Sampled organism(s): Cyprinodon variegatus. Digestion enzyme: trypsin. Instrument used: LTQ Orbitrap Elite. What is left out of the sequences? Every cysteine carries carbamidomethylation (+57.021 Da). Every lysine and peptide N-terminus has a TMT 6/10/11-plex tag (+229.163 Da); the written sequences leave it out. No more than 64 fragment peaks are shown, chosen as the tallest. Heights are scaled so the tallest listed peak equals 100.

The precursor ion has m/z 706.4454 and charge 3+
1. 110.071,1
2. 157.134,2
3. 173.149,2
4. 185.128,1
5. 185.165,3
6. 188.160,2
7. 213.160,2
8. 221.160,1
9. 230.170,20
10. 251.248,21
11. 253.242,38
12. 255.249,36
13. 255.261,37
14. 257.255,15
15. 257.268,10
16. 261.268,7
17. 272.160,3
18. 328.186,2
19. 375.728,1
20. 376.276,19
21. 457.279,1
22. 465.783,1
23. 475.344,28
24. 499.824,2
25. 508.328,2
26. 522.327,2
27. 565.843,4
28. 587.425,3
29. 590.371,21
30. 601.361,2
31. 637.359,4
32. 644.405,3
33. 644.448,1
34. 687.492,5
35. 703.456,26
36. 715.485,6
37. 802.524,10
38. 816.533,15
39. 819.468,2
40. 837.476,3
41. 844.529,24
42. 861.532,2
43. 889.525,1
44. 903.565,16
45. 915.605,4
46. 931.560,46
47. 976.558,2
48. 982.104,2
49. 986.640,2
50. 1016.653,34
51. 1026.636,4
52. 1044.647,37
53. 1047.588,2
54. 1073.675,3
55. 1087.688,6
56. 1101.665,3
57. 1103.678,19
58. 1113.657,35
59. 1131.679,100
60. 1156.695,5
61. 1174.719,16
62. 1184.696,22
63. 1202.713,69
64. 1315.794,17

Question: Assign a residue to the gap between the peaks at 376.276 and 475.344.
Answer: Delta = 99.068; match: valine (V) (residue mass 99.068).

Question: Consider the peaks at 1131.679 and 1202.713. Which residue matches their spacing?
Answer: The separation is 71.034, consistent with alanine (A) at residue mass 71.037.

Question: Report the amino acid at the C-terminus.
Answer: It is lysine (K).

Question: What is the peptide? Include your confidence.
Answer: KGAESLSALVLDVK
Reliability: 99%

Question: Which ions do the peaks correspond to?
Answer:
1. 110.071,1 ?
2. 157.134,2 int AL-CO
3. 173.149,2 ?
4. 185.128,1 int AL
5. 185.165,3 int LV-CO
6. 188.160,2 ?
7. 213.160,2 int LV
8. 221.160,1 ?
9. 230.170,20 whole tag
10. 251.248,21 ?
11. 253.242,38 ?
12. 255.249,36 ?
13. 255.261,37 ?
14. 257.255,15 ?
15. 257.268,10 ?
16. 261.268,7 ?
17. 272.160,3 int LSA
18. 328.186,2 int VLD
19. 375.728,1 ?
20. 376.276,19 y1
21. 457.279,1 b5-H2O++
22. 465.783,1 ?
23. 475.344,28 y2
24. 499.824,2 ?
25. 508.328,2 ?
26. 522.327,2 ?
27. 565.843,4 ?
28. 587.425,3 b1
29. 590.371,21 y3
30. 601.361,2 ?
31. 637.359,4 ?
32. 644.405,3 ?
33. 644.448,1 b2
34. 687.492,5 a3
35. 703.456,26 y4
36. 715.485,6 b3
37. 802.524,10 y5
38. 816.533,15 a4
39. 819.468,2 ?
40. 837.476,3 ?
41. 844.529,24 b4
42. 861.532,2 ?
43. 889.525,1 ?
44. 903.565,16 a5
45. 915.605,4 y6
46. 931.560,46 b5
47. 976.558,2 ?
48. 982.104,2 ?
49. 986.640,2 y7
50. 1016.653,34 a6
51. 1026.636,4 b6-H2O
52. 1044.647,37 b6
53. 1047.588,2 ?
54. 1073.675,3 y8
55. 1087.688,6 ?
56. 1101.665,3 ?
57. 1103.678,19 a7
58. 1113.657,35 b7-H2O
59. 1131.679,100 b7
60. 1156.695,5 ?
61. 1174.719,16 a8
62. 1184.696,22 b8-H2O
63. 1202.713,69 b8
64. 1315.794,17 b9